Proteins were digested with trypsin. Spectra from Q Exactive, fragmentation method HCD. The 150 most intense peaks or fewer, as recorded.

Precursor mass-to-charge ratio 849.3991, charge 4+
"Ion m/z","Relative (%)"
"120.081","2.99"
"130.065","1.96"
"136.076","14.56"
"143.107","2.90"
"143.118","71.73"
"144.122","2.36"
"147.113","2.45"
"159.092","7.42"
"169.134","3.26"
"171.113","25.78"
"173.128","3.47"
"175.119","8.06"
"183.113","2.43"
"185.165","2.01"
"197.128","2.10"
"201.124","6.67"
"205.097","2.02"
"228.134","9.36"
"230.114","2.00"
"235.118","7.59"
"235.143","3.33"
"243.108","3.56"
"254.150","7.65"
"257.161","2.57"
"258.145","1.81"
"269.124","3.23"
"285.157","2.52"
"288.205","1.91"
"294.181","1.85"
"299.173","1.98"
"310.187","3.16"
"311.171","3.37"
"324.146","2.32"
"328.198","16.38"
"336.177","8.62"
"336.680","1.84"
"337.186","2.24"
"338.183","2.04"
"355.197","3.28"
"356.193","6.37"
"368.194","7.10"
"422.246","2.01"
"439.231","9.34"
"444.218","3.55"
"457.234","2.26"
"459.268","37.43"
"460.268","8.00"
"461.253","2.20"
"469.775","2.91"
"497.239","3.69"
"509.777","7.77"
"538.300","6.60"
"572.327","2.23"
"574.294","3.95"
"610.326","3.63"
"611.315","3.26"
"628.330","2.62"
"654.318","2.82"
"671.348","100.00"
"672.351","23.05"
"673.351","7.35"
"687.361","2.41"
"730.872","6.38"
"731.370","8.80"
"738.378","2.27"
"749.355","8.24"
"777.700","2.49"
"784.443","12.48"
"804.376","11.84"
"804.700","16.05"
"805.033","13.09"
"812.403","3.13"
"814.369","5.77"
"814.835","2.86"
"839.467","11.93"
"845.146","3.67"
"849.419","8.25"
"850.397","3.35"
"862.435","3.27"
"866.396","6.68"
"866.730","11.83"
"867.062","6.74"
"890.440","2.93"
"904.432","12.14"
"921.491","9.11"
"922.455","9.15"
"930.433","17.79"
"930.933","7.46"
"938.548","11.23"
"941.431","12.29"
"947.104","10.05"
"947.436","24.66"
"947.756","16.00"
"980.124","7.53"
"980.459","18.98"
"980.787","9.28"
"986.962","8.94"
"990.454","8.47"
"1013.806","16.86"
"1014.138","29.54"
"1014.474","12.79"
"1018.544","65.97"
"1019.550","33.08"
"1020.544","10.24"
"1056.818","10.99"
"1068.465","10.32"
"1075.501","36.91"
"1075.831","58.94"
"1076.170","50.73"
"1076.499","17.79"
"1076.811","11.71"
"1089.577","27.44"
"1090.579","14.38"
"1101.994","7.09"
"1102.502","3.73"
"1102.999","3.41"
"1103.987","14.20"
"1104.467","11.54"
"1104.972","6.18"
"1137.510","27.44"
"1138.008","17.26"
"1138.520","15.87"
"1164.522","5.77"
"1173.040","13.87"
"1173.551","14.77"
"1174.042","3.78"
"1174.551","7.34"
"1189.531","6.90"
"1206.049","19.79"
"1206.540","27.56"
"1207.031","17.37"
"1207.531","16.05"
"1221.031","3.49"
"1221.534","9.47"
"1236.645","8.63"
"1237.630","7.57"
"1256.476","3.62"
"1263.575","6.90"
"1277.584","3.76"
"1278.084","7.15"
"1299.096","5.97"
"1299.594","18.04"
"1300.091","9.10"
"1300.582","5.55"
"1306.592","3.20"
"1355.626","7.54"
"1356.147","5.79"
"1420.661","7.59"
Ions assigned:
  120.08 imm F
  136.08 imm Y
  143.12 a2
  144.12 a2 M+1
  159.09 imm W
  171.11 b2
  173.13 int(TV-CO)
  175.12 y1
  183.11 int(TV-H2O)
  201.12 int(TV)
  228.13 b3
  230.11 int(GAT)
  235.12 int(PH)
  257.16 a4
  285.16 b4
  288.21 y2
  299.17 int(LGGA)
  324.15 int(WH)
  328.20 a5
  336.18 y6^2
  336.68 y6^2 M+1
  338.18 b5-H2O
  356.19 b5
  439.23 b6-H2O
  457.23 b6
  459.27 y4
  460.27 y4 M+1
  461.25 y8^2
  497.24 int(PDGNL)
  509.78 y9^2
  538.30 b7-H2O
  574.29 y5
  654.32 b13^2
  671.35 y6
  672.35 y6 M+1
  673.35 y6 M+2
  687.36 y12^2
  730.87 y13^2
  731.37 y13^2 M+1
  784.44 y7
  804.38 y21^3
  812.40 y14^2
  845.15 parent-NH3^4
  866.40 y22^3
  866.73 y22^3 M+1
  867.06 y22^3 M+2
  921.49 y8
  922.46 y16^2
  947.10 y24^3
  947.44 y24^3 M+1
  980.12 y25^3
  980.46 y25^3 M+1
  980.79 y25^3 M+2
  986.96 y17^2
  1013.81 y26^3
  1014.14 y26^3 M+1
  1014.47 y26^3 M+2
  1018.54 y9
  1019.55 y9 M+1
  1020.54 y9 M+2
  1075.50 y29^3
  1075.83 y29^3 M+1
  1076.17 y29^3 M+2
  1076.50 y29^3 M+3
  1089.58 y10
  1090.58 y10 M+1
  1101.99 y19^2
  1102.50 y19^2 M+1
  1103.00 y19^2 M+2
  1137.51 y20^2
  1138.01 y20^2 M+1
  1206.05 y21^2
  1236.65 y11
  1299.10 y22^2
  1299.59 y22^2 M+1
  1300.09 y22^2 M+2
  1300.58 y22^2 M+3
  1355.63 y23^2
Peptide: GLGGATVELWHADDEGYYSHFAPHIPDGNLR (confidence 99%)
Modifications: none; Elemental formula: C153H216N42O47; Theoretical neutral mass: 3393.5803 Da; Share of listed intensity explained: 69%; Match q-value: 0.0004; Order taken from the database: G1-L2, G16-Y17, G28-N29